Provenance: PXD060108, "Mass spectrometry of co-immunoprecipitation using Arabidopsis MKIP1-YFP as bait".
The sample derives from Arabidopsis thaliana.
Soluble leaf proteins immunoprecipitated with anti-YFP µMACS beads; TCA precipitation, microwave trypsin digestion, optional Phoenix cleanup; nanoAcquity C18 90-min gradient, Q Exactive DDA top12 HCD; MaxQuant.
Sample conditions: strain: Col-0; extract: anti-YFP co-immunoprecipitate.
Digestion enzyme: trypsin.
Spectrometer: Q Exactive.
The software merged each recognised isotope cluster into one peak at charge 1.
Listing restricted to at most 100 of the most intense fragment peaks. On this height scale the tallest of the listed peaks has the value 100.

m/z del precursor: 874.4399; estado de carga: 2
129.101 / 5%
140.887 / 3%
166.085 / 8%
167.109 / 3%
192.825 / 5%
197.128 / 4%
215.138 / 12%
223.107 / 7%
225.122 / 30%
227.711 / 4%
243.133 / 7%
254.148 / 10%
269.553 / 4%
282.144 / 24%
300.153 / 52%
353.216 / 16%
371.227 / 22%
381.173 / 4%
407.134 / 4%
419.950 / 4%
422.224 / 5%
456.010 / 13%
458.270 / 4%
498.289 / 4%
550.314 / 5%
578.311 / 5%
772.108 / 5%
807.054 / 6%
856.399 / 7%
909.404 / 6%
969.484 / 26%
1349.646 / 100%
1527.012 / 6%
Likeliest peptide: ELGVPIVMHDYLTGGF, probability 90%
Mods: none; Formula: C81H122N18O23S; Theoretical neutral mass: 1746.8651 Da; Precursor mass error: +0.1 ppm; Neutral mass: 1746.865 Da; Peptide ends: one end was not made by the enzyme; Residues the ladder does not order: E1-L2, P5-M8, H9-L12, T13-G14
Fragment assignments: 166.085 -> y1; 223.107 -> y2; 381.173 -> y4; 909.404 -> y8; 1349.646 -> y12; 243.133 -> b2; 300.153 -> b3; 225.122 -> b2-H2O; 282.144 -> b3-H2O; 215.138 -> a2; 197.128 -> int(VP); 254.148 -> int(GVP); 578.311 -> int(PIVMH)